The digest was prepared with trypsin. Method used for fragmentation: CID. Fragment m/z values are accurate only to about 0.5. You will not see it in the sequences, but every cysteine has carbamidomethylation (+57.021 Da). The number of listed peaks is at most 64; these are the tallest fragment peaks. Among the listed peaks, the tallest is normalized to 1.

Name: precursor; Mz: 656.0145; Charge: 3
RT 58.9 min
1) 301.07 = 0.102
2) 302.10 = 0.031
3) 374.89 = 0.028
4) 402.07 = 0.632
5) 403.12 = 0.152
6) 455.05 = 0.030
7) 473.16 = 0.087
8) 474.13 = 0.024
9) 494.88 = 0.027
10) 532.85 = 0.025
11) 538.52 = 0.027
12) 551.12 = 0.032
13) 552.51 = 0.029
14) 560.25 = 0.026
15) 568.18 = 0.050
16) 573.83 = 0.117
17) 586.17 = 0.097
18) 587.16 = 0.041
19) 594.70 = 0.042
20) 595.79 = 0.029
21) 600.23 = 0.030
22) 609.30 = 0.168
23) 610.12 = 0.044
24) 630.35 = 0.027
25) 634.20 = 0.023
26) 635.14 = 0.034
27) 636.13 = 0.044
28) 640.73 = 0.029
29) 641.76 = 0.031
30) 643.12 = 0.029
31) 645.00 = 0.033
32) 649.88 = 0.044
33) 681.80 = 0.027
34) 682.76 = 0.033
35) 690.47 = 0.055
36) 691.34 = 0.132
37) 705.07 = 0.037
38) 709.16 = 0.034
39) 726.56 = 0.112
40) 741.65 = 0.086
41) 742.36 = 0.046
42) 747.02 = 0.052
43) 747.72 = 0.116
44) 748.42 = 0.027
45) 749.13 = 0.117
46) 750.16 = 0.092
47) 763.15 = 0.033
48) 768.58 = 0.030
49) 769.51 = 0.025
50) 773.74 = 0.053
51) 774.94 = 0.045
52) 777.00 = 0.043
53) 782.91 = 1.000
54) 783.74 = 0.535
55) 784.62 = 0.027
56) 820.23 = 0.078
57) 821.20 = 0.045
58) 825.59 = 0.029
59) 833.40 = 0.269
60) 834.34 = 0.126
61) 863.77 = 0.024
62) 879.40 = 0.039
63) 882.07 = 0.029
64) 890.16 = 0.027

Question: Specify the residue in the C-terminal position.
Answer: Lysine, written K.

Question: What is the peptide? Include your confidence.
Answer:
#1 GKYADELIANAAYIATPGK	very strong

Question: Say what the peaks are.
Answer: y3 301.07; y4 402.07; y4 M+1 403.12; y5 473.16; y5 M+1 474.13; y6-H2O 568.18; b11(2+) 573.83; y6 586.17; y6 M+1 587.16; b12(2+) 609.30; b13(2+) 691.34; b14(2+) 747.72; y7 749.13; b15(2+) 782.91; y8 820.23; y8 M+1 821.20; b16(2+) 833.40

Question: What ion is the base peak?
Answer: Ion b15(2+) is the peak at m/z 782.91: the first 15 residues (GKYADELIANAAYIA), charge 2+.

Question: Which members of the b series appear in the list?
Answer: b11, b12, b13, b14, b15 and b16.